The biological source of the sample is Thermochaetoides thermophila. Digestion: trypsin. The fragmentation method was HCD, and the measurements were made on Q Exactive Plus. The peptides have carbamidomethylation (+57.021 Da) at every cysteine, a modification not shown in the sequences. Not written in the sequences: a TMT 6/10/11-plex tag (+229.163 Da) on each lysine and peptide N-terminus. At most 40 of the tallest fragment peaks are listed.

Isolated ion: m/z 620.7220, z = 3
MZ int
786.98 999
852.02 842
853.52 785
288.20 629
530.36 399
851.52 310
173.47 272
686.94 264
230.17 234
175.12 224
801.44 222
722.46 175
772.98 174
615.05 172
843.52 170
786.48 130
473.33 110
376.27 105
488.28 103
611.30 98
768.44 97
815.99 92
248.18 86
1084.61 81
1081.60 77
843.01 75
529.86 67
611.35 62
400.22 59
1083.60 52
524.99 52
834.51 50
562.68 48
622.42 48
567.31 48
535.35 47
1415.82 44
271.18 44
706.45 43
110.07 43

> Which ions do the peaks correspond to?
y1 +R at 175.12, y2 +I at 288.20, y4 +AE at 488.28, y7 +ALE at 801.44, b3^2+ +KKD at 530.36, b5^2+ +AL at 622.42, b6^2+ +E at 686.94, b7^2+ +A at 722.46, b8^2+ +E at 786.98, b9^2+ +I at 843.52, y2-NH3 at 271.18, y3-NH3 at 400.22, b9-H2O^2+ at 834.51, prec-NH3^3+ at 615.05, cleaved tag at 230.17

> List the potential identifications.
- KKDALEAEIR	near certain

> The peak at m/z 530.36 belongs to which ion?
Peak at m/z 530.36, assigned b3^2+: the first 3 residues (KKD), charge 2+.

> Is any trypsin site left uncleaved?
No cut occurred after K1 and K2, so the count is 2.